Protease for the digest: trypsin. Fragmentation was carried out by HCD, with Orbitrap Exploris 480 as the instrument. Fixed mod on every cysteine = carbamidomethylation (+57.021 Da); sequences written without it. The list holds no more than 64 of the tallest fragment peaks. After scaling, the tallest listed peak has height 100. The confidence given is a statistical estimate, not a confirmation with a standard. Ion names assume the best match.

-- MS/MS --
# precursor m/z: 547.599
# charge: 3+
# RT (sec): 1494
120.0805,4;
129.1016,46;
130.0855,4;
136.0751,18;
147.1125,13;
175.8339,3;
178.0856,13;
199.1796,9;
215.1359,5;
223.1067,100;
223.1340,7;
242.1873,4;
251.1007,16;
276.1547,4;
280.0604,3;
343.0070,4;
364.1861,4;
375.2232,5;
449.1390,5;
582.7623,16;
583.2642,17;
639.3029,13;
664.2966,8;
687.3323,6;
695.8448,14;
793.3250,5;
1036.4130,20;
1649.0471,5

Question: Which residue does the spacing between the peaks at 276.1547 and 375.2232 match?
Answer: Gap of 99.0685 observed, consistent with residue mass 99.0684 for valine (V).

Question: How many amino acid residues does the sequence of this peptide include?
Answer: Length: 13 residues.

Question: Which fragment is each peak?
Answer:
y1-H2O 129.1016
y1-NH3 130.0855
imm Y 136.0751
y1 147.1125
a2 223.1067
internal-LK 242.1873
b2 251.1007
y2 276.1547
b3 364.1861
y3 375.2232
y9++ 582.7623
y9++ iso1 583.2642
y10++ 639.3029
y5 664.2966
y11-NH3++ 687.3323
y11++ 695.8448
y8 1036.4130

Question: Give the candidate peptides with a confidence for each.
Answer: SYLLKNEECEVEK (secure, 99%)

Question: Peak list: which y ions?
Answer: y1, y2, y3, y5, y8, y9, y10 and y11.